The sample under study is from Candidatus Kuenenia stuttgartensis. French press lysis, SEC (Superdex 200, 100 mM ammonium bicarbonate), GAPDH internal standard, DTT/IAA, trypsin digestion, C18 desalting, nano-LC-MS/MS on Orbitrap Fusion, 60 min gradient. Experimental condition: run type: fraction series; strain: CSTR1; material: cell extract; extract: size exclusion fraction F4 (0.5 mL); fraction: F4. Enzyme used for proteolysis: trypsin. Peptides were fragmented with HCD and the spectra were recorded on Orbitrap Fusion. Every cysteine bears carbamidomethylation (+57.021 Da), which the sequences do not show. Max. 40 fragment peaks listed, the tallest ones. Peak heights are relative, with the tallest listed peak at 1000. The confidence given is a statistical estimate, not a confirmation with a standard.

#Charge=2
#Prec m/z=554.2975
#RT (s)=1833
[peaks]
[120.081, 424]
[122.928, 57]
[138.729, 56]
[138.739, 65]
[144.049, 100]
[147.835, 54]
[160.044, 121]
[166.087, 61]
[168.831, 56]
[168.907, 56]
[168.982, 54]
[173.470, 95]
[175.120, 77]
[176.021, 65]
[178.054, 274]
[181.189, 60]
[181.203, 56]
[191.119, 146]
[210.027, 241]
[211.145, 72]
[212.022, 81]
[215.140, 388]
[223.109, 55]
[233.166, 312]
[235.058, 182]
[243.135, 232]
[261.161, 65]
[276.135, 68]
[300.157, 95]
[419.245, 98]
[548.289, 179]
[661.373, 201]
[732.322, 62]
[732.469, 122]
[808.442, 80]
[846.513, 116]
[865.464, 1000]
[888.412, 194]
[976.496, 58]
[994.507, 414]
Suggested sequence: IEGFLEMIR
Probability: 0.99
Other contenders: n/a
Mods: none
Formula: C50H82N12O14S
Explained intensity: 59%
Cleavages seen: 7 of 8
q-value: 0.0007
Order taken from the database: M7-I8
Fragment ions: y(7) 865.46 | imm(F) 120.08 | y(8) 994.51 | a(2) 215.14 | FL-CO internal 233.17 | b(2) 243.14 | y(5) 661.37 | y(4) 548.29 | y(3) 419.25 | b(3) 300.16 | y(6) 808.44 | y(1) 175.12 | FL internal 261.16 | y(8)-H2O 976.50